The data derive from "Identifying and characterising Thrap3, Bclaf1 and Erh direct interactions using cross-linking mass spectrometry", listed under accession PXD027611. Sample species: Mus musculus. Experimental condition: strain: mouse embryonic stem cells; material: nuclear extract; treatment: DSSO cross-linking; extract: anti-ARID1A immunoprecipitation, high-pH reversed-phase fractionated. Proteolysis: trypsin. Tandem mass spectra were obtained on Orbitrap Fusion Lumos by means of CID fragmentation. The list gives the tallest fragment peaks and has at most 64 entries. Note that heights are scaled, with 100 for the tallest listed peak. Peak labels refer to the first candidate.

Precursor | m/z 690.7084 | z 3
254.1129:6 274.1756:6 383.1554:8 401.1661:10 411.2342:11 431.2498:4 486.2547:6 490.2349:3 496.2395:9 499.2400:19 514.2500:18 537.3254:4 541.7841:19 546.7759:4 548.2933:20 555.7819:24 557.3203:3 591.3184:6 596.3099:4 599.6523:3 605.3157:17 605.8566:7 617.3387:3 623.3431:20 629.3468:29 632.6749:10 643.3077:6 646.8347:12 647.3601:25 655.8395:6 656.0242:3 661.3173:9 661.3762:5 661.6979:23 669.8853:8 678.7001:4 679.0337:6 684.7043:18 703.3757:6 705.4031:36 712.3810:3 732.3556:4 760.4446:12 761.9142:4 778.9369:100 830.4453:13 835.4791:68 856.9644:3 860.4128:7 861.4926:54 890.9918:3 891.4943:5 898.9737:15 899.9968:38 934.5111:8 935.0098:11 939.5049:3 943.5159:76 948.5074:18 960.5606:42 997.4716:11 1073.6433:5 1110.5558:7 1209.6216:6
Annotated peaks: -
Suggested sequence: no reliable match